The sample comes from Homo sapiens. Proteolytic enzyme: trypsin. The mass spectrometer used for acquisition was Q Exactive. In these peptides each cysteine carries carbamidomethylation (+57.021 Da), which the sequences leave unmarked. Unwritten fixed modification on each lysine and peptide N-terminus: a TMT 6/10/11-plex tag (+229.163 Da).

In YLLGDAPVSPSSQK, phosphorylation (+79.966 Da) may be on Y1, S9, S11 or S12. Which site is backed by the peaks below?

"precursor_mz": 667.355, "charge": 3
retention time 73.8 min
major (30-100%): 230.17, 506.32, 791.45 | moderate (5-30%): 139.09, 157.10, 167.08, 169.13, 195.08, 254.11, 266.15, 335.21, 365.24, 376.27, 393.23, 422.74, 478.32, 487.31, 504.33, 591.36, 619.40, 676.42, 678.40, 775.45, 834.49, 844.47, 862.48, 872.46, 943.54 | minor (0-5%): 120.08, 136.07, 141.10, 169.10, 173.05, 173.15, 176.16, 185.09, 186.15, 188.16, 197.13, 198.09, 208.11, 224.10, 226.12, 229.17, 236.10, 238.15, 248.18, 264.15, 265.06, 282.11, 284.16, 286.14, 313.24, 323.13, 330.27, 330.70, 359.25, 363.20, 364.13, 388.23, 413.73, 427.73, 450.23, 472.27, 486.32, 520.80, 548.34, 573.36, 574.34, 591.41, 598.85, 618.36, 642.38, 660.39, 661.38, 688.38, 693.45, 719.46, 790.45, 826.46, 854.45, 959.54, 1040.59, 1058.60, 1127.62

The ions y5++ at 388.23, y4 at 678.40 and y5 at 775.45 fit S9 and not S11. y3 at 591.36, y4 at 678.40 and y5 at 775.45 will fit S9 but will not fit S12. What is seen for b1 at 393.23, b2 at 506.32 and b5 at 791.45 fits S9 and does not fit Y1. The site of modification is S9; the peptide is YLLGDAPVS(+79.97)PSSQK.

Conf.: almost certain, 99%
Annotation: imm(Y) (136.07), int. AP-CO (141.10), int. PS-CO (157.10), int. PS-H2O (167.08), int. AP (169.10), int. PV-CO (169.13), int. GD (173.05), int. PS (185.09), int. PV (197.13), intact tag (230.17), int. S(+79.97)P (265.06), int. LGD (286.14), y4-H2O++ (330.70), y1-NH3 (359.25), int. PVS(+79.97) (364.13), a1 (365.24), y1 (376.27), y5++ (388.23), b1 (393.23), y6-H3PO4++ (422.74), y7-H3PO4++ (472.27), a2 (478.32), y2-H2O (486.32), y2-NH3 (487.31), y2 (504.33), b2 (506.32), y8-H3PO4++ (520.80), y3-H2O (573.36), y3-NH3 (574.34), y3 (591.36), a3 (591.41), b3 (619.40), y4-H2O (660.39), y4-NH3 (661.38), b4 (676.42), y4 (678.40), y5 (775.45), b5 (791.45), a6 (834.49), b6-H2O (844.47), b6 (862.48), y7-H3PO4 (943.54), b7 (959.54), b8-H2O (1040.59), b8 (1058.60), b9-H3PO4 (1127.62)